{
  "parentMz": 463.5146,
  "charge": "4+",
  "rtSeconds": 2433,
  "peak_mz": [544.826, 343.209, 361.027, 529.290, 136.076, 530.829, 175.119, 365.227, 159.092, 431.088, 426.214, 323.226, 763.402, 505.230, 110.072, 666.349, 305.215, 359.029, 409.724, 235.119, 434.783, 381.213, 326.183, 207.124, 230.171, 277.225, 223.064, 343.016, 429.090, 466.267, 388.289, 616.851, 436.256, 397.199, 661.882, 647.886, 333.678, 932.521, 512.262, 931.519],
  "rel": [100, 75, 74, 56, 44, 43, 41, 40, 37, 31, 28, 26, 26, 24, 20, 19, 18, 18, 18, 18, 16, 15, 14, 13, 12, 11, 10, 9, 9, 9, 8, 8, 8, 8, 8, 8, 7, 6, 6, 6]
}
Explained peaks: {"175.119": "y1", "343.209": "y3", "529.290": "y4", "666.349": "y5", "333.678": "y5++", "763.402": "y6", "436.256": "b1", "434.783": "b2++", "544.826": "b4++", "661.882": "b6++", "326.183": "y3-NH3", "512.262": "y4-NH3", "207.124": "internal-PH-CO", "235.119": "internal-PH", "110.072": "immonium H", "136.076": "immonium Y", "159.092": "immonium W", "305.215": "intact tag"}
Rank 1: [+304.2071]-MK[+304.2071]GYPHWPAR (0.99)
PTMs: a TMTpro tag on the N-terminus and a TMTpro tag on K2 | Molecular formula: C74[13C]14H133N19[15N]4O18S | Calculated mass: 1850.0271 Da | Explained intensity: 56%

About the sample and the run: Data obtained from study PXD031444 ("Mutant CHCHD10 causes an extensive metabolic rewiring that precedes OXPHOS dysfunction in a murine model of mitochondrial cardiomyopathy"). Organism of origin: Mus musculus. Sample details: material: heart. Digestion of the proteins employed trypsin. Mass spectrometer: Orbitrap Fusion Lumos. Fragmentation method: HCD.